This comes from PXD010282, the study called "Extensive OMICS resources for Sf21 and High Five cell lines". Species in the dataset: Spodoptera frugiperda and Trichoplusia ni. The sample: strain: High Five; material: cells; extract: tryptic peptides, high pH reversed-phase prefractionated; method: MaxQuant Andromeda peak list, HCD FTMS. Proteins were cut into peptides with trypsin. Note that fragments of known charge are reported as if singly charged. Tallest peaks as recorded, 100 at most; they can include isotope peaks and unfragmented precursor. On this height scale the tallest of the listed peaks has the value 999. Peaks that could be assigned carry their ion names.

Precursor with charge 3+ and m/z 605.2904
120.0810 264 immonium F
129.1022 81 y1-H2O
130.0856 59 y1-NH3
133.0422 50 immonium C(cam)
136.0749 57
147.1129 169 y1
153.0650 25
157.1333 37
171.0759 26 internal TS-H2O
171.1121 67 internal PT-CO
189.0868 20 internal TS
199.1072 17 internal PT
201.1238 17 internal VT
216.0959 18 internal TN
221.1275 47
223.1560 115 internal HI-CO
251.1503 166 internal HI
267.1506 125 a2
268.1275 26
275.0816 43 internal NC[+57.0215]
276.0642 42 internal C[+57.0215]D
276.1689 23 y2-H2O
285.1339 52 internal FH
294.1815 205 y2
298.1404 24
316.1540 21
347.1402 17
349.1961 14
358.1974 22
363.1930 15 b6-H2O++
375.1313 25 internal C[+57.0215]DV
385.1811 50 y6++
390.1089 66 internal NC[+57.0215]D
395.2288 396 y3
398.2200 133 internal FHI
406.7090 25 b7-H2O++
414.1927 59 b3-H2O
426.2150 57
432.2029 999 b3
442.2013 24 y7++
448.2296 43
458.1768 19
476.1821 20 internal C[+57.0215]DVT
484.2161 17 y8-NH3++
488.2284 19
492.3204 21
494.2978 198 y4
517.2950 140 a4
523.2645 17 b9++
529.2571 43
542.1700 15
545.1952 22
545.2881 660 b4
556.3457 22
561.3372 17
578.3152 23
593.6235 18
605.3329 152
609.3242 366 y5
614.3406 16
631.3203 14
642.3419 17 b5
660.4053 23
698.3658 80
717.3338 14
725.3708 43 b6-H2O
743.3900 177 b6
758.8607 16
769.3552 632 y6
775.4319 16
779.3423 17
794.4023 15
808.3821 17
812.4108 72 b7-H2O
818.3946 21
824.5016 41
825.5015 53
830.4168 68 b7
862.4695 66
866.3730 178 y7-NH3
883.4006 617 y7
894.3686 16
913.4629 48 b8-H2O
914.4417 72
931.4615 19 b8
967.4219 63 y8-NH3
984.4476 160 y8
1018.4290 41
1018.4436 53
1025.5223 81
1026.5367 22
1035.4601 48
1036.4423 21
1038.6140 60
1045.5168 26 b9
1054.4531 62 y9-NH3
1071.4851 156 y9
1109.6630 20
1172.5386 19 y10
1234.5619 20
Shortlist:
  FFHIPTSTNC[+57.0215]DVTFK | 0.99
Mods: carbamidomethylation on C10 | Calculated mass: 1812.8505 Da | Explained intensity: 81% | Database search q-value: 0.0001 | From protein: Speckle targeted PIP5K1A-regulated poly(A) polymerase-like (LOC113496117, A0A7E5VRX5) | Location: 298-312 | Neutral mass: 1812.849 Da | Order taken from the database: F1-H3